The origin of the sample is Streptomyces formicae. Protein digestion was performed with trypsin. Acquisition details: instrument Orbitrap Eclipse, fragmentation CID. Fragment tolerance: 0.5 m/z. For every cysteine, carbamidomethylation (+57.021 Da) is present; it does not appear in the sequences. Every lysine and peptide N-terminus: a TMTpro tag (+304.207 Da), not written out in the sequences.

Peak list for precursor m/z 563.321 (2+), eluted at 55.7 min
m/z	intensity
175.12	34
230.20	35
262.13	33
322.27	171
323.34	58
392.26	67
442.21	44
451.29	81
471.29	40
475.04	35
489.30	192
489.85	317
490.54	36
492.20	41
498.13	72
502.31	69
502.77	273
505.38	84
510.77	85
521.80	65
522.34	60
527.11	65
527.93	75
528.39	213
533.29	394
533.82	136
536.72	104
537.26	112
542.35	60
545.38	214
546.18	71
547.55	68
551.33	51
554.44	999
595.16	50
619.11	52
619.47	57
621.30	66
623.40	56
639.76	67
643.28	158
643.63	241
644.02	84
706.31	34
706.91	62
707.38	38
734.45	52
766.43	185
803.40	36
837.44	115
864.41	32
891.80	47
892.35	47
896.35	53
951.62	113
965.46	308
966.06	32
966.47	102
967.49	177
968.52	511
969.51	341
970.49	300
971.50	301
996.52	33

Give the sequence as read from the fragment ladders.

Precursor (2+) at m/z 563.321: neutral mass 1124.627 Da.

y ladder from the C-terminus, baseline water + proton = 19.018:
y1 175.12: +156.10 = R
y ion 621.30: +446.18 = residues left unassigned
y ion 734.45: +113.15 = L/I
Gap from the last y ion to MH+: 391.18 = S with the terminal +304.21

b ions, from the N-terminus, starting at a proton (1.007):
b1 392.26: +391.25 = S with the terminal +304.21
b2 505.38: +113.12 = L/I
b ion 619.47: +114.09 = maybe N, or G + G
b ion 766.43: +146.96 = F
b ion 837.44: +71.01 = A
b ion 951.62: +114.18 = N
The last b ion falls 156.00 short of MH+ minus water, which corresponds to R

These steps get as far as SL{114.09}FANR, leaving the gaps open. Mass does not tell L from I, so L stands for either.

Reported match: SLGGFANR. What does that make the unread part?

- GG: calculated 114.043, observed 114.09
Whole peptide: calculated 1124.626 Da, measured 1124.627.

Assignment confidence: 99%
Peaks accounted for: 175.12 is y1+ | 392.26 is b1+ | 489.30 is y4-H2O+ | 505.38 is b2+ | 554.44 is p-H2O++ | 619.47 is b4+ | 621.30 is y6+ | 734.45 is y7+ | 766.43 is b5+ | 837.44 is b6+ | 951.62 is b7+